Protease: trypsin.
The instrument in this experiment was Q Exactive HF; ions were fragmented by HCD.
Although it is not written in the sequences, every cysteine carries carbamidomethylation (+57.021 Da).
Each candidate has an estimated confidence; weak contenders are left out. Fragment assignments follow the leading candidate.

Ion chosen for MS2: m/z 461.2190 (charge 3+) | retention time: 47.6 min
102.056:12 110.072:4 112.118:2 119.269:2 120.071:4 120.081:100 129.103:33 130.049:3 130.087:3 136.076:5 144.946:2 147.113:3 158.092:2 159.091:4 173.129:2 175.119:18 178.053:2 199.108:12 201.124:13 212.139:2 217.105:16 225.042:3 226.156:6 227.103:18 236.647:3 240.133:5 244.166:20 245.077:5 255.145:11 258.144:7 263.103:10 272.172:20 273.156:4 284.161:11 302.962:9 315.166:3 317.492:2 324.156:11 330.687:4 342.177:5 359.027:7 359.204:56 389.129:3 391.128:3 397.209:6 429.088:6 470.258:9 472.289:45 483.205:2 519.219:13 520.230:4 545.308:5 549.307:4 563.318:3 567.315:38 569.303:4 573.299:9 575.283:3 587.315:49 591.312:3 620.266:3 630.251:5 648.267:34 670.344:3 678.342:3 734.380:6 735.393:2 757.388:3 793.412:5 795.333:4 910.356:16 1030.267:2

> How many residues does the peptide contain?
Residue count: 12.

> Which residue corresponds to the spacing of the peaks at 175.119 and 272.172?
Observed difference: 97.053. Matching residue: proline (P). Residue mass: 97.053.

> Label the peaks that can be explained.
  175.119 y1
  272.172 y2
  359.204 y3
  472.289 y4
  236.647 y4²⁺
  587.315 y5
  734.380 y6
  519.219 b5
  648.267 b6
  795.333 b7
  910.356 b8
  158.092 y1-NH3
  255.145 y2-NH3
  342.177 y3-NH3
  569.303 y5-H2O
  630.251 b6-H2O
  173.129 internal-IS-CO
  201.124 internal-IS
  245.077 internal-DE
  263.103 internal-FD
  389.129 internal-GSDE
  391.128 internal-MGSD
  102.056 immonium E
  120.081 immonium F

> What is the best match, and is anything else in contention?
- KMGSDEFDISPR (0.99)
Probably co-isolated: EKYGIPEPPEPK, 3+, precursor 461.91. Ions: y1 147.113, y2 244.166, b2 258.144, y4 470.258, y5 567.315, b5 591.312, y7 793.412